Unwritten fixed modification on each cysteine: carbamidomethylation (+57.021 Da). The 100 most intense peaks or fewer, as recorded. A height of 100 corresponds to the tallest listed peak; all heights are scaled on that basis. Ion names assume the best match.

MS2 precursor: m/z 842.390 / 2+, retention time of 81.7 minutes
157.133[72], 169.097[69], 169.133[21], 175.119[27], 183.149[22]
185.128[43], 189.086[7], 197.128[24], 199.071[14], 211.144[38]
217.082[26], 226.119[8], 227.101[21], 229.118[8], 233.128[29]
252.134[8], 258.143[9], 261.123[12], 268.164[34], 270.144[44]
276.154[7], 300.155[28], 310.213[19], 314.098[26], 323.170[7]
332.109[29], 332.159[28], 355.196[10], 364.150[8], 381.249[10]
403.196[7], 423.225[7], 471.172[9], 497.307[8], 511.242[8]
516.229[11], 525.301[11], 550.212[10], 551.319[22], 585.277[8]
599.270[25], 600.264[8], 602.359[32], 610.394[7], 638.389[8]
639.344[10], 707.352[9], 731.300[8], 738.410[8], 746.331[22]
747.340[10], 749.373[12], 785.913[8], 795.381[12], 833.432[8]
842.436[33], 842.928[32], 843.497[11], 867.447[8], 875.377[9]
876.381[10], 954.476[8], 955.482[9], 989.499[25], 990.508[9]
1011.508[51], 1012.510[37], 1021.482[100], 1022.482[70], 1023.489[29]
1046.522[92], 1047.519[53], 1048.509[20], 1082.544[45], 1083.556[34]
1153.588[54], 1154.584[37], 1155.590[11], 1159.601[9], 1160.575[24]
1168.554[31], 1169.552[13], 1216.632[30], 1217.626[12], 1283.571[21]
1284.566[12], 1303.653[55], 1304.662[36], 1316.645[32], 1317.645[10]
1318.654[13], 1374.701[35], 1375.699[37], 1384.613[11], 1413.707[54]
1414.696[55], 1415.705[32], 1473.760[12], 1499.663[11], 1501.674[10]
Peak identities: 276.15: y2 +EK, 423.23: y3 +F, 551.32: y4 +K, 795.38: y6 +ED, 1021.48: y8 +PE, 511.24: y8²⁺, 1168.55: y9 +F, 1283.57: y10 +D, 1384.61: y11 +T, 1499.66: y12 +D, 185.13: b2 +AL, 300.16: b3 +D, 516.23: b5 +TD, 258.14: y2-H2O, 157.13: a2, 314.10: DTD-H2O internal, 332.11: DTD internal, 364.15: TDF internal, 471.17: PEED internal, 599.27: PEEDK internal, 746.33: PEEDKF internal, 747.34: PEEDKF internal isotope, 1022.48: y8 isotope, 1023.49: y8 2nd isotope, 1169.55: y9 isotope, 1284.57: y10 isotope
Top candidate: ALDTDFPEEDKFEK
Est. probability: 99%
PTMs: none; Elemental formula: C75H110N16O28; Backbone bonds with an ion: 9 of 13; From protein: tRNA-2-methylthio-N(6)-dimethylallyladenosine synthase (miaB, Q5LLM0); Protein positions: 125-138; Organism: Ruegeria pomeroyi
Likely also present: LPVASGIGGGSADAAATLR [z=2] - 175.12: y1, 211.14: b2, 310.21: b3, 381.25: b4, 525.30: b6, 602.36: y6, 638.39: b7, 989.50: y11, 1046.52: y12, 1082.54: b13, 1153.59: b14, 1159.60: y13, 1216.63: y14, 1303.65: y15, 1374.70: y16, 1473.76: y17

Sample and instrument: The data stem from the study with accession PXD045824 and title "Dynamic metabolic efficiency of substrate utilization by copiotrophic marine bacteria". The study's record names Alteromonas macleodii and Ruegeria pomeroyi DSS-3. The sample: strain: DSS-3; material: cells; medium: acetate. The peptides result from digestion with trypsin. The peptides were measured on Orbitrap Fusion.